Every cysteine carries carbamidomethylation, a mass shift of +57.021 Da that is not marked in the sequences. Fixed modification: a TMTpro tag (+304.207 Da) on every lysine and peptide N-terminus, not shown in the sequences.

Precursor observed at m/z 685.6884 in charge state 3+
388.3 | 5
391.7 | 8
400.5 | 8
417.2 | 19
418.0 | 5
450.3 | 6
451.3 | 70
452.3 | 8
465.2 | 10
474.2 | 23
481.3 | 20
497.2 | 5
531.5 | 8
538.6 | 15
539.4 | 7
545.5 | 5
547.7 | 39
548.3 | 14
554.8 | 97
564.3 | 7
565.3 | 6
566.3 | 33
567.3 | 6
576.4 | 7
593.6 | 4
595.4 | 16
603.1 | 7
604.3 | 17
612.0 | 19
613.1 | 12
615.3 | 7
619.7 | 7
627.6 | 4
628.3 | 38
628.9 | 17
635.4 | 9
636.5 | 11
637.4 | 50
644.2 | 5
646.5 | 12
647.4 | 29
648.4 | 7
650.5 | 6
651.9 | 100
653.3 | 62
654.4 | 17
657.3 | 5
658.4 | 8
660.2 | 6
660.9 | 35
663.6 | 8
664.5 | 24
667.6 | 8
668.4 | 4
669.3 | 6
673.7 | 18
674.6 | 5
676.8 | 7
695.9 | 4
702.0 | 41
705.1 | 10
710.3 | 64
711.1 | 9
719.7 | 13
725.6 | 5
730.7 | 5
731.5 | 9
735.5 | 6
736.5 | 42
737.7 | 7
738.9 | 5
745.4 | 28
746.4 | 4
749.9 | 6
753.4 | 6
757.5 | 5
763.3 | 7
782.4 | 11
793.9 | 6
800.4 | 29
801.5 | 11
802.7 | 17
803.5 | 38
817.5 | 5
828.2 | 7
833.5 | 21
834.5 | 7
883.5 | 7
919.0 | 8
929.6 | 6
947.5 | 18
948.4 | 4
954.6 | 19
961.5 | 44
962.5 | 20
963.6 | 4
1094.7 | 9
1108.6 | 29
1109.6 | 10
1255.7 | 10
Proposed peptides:
- AEAAWQFFM[+15.9949]SDK 99%
Mass error: +0.3 ppm
Protein: S-arrestin (SAG, P10523)
Protein positions: 194-205
Measured neutral mass: 2054.043 Da
Peak identities:
- y1, 451.3
- y2, 566.3
- y3, 653.3
- y4, 800.4
- y5, 947.5
- y5++, 474.2
- y6, 1094.7
- y6++, 547.7
- y7++, 612.0
- y8++, 705.1
- b3, 576.4
- b4, 647.4
- b5, 833.5
- b6, 961.5
- b6++, 481.3
- b7, 1108.6
- b7++, 554.8
- b8, 1255.7
- b8++, 628.3
- b9++, 702.0
- b10++, 745.4
- y3-H2O, 635.4
- y4-H2O, 782.4
- y5-H2O, 929.6
- y9-H2O++, 731.5
- b10-H2O++, 736.5
- y1 iso1, 452.3
- y2 iso1, 567.3
- b4 iso1, 648.4
- y3 iso1, 654.4
- y4 iso1, 801.5
- b5 iso1, 834.5
- y5 iso1, 948.4
- b6 iso1, 962.5
- b7 iso1, 1109.6

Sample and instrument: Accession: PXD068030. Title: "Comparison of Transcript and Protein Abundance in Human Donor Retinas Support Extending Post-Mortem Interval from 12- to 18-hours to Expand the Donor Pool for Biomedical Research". The sample is from Homo sapiens. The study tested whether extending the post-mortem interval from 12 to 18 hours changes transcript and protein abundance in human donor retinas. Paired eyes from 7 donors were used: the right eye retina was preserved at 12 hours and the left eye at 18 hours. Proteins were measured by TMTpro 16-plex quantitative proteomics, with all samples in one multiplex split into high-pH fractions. Recorded for this sample: material: retina (macular punch inferior to fovea); mixed in multiplex: post-mortem interval 12 h and 18 h, 7 donors; fraction: high pH fraction 32% acetonitrile. The protease used was trypsin. Instrument = Orbitrap Eclipse; fragmentation = CID. Fragment masses are of low resolution, good to about 0.5 m/z.